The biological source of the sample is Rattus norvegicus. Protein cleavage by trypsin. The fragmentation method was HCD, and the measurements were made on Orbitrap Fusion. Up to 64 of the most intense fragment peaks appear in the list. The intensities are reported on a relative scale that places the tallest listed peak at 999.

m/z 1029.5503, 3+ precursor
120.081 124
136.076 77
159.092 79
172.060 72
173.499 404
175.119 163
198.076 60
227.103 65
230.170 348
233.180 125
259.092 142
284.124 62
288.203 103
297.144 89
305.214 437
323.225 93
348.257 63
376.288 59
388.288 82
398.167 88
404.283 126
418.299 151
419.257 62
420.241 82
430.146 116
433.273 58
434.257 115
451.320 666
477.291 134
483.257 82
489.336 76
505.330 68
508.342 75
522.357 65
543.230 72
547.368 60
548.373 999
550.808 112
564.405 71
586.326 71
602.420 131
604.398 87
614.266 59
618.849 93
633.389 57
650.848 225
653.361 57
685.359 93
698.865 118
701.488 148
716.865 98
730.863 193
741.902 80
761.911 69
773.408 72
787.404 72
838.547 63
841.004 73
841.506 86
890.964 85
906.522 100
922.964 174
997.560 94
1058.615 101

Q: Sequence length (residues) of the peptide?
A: Residues: 23.

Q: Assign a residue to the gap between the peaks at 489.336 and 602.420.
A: Taking the difference yields 113.084, in agreement with leucine or isoleucine (L/I), residue mass 113.084.

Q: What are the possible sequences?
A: (tmtpro)-LALVHDM(ox)AEC(cam)IVGDIAPADNIPK(tmtpro) (prob. 0.99)

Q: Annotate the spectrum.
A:
451.320	y1
548.373	y2
1058.615	y7
418.299	b1
489.336	b2
602.420	b3
701.488	b4
838.547	b5
477.291	b6++
550.808	b7++
586.326	b8++
650.848	b9++
730.863	b10++
787.404	b11++
922.964	b14++
284.124	internal-PAD
398.167	internal-PADN
305.214	intact tag

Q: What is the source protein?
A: 5'-deoxynucleotidase HDDC2 (Hddc2, A0ABK0L4Q4), residues 68 to 90; the same sequence is also encoded elsewhere (other genes: 1).

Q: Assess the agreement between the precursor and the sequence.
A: The calculated m/z is 1029.5552, so the error is -4.7 ppm.